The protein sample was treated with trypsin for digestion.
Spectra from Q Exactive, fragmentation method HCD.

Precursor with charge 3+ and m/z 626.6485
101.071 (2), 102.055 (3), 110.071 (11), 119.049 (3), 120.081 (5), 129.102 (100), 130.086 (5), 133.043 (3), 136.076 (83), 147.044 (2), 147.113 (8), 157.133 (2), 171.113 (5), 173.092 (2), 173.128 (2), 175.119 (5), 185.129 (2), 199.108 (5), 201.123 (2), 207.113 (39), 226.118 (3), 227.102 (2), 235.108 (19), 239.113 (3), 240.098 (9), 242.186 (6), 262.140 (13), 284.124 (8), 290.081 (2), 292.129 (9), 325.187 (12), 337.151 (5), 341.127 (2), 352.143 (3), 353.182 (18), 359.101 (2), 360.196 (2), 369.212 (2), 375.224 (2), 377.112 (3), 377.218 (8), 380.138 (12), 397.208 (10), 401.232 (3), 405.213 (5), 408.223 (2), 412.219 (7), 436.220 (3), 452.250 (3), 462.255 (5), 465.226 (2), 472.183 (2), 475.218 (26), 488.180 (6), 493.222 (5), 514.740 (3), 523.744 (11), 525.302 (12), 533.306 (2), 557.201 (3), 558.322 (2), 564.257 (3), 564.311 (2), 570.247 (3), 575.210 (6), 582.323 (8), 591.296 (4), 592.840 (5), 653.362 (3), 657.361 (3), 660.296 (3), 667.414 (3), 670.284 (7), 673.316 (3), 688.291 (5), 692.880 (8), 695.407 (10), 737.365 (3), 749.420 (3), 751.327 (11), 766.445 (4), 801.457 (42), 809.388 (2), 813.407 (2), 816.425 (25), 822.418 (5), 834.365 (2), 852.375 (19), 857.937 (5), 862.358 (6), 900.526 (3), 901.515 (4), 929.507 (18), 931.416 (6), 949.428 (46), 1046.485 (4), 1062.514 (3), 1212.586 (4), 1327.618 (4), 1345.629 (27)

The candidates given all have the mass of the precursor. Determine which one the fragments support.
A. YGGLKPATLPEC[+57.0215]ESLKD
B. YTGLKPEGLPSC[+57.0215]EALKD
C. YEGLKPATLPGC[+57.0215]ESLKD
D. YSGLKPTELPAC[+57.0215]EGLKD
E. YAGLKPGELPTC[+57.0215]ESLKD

E, namely YAGLKPGELPTC[+57.0215]ESLKD. The counts of b and y ions that match are 8 for A, 3 for B, 7 for C, 3 for D and 21 for E.

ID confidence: 0.99
Annotated peaks: 102.055 imm E, 133.043 imm C(cam), 136.076 imm Y, 171.113 internal GL, 173.128 internal SL-28, 199.108 internal PT, 201.123 internal SL, 207.113 a_2, 235.108 b_2, 242.186 internal LK, 262.140 y_2, 284.124 internal PGE, 290.081 internal C[+57.0215]E, 292.129 b_3, 359.101 internal C[+57.0215]ES-18, 375.224 y_3, 377.112 internal C[+57.0215]ES, 377.218 a_4, 397.208 internal PGEL, 405.213 b_4, 412.219 internal KPGE, 462.255 y_4, 475.218 y_8^2, 488.180 internal PTC[+57.0215]E, 533.306 b_5, 564.311 b_11^2, 575.210 internal PTC[+57.0215]ES, 591.296 y_5, 673.316 y_12^2, 737.365 y_13^2, 751.327 y_6, 813.407 y_15-18^2, 816.425 b_8, 822.418 y_15^2, 834.365 y_7-18, 852.375 y_7, 857.937 y_16^2, 901.515 a_9, 929.507 b_9, 931.416 y_8-18, 949.428 y_8, 1062.514 y_9, 1327.618 y_12-18, 1345.629 y_12